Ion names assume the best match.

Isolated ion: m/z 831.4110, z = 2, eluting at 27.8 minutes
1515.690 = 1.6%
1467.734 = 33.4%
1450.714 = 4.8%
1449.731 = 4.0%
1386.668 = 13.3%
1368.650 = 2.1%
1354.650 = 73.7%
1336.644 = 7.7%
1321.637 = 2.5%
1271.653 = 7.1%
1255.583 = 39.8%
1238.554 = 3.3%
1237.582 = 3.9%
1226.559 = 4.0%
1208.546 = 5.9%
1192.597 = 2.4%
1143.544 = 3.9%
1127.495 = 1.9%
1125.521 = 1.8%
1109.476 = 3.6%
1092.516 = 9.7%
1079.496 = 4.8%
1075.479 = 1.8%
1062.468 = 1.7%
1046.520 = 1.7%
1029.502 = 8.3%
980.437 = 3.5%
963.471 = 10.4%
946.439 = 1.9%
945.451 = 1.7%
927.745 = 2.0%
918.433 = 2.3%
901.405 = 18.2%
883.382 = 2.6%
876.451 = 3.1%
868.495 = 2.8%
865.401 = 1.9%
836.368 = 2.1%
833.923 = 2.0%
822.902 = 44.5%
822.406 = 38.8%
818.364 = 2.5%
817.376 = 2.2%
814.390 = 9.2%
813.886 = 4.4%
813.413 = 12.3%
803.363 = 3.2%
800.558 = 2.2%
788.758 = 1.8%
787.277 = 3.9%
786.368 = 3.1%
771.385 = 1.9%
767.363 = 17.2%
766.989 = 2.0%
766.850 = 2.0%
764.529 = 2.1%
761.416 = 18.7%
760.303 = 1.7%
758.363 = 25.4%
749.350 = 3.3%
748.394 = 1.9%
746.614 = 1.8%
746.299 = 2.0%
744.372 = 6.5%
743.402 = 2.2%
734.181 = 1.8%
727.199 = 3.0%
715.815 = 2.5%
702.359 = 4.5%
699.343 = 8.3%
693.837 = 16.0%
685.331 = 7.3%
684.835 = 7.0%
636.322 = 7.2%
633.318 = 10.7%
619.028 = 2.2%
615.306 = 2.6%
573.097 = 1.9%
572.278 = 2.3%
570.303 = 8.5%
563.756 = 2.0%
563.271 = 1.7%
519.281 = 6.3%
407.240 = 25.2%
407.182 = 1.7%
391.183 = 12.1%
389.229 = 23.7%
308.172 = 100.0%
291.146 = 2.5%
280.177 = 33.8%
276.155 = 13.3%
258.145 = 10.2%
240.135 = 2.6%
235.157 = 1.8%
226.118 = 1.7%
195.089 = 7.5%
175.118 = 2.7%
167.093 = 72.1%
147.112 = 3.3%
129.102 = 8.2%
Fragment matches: y1 +K = 147.112; y2 +E = 276.155; y3 +D = 391.183; y4 +K = 519.281; y5 +N = 633.318; y6 +K = 761.416; y7 +D = 876.451; y8 +S = 963.471; y9 +E = 1092.516; y10 +Y = 1255.583; y11 +V = 1354.650; y12 +L = 1467.734; b2 +H[Carbamidomethyl]L = 308.172; b3 +V = 407.240; b4 +Y = 570.303; b5 +E = 699.343; b7 +SD = 901.405; b8 +K = 1029.502; b9 +N = 1143.544; b9++ = 572.278; b10++ +K = 636.322; b11 +D = 1386.668; b11++ = 693.837; b12++ +E = 758.363; y1-H2O = 129.102; y2-H2O = 258.145; y5-H2O = 615.306; y6-H2O = 743.402; y8-NH3 = 946.439; y10-H2O = 1237.582; y10-NH3 = 1238.554; y11-H2O = 1336.644; y12-H2O = 1449.731; y12-NH3 = 1450.714; b3-H2O = 389.229; b9-H2O = 1125.521; b9-H2O++ = 563.271; b9-NH3++ = 563.756; b11-H2O = 1368.650; b11-H2O++ = 684.835; b12-H2O++ = 749.350; a1 = 167.093; a2 = 280.177; prec-H2O++ = 822.406; prec-NH3++ = 822.902; b11-H2O++ isotope = 685.331
Call: H[Carbamidomethyl]LVYESDKNKDEK
Assignment confidence: 85%
Mods: carbamidomethylation on H1
Calculated monoisotopic mass: 1660.8057 Da
Explained intensity: 81%
Bond coverage: 12 of 12
Taxon: Homo sapiens
Precursor neutral mass: 1660.807 Da

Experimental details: The sample under study is from Homo sapiens. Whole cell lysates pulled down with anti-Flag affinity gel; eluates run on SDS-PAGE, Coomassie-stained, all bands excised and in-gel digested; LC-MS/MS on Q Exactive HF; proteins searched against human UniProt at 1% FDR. Recorded for this sample: material: cells; extract: anti-Flag immunoprecipitation. Cleavage enzyme: trypsin. Run on Q Exactive HF, fragmented with HCD.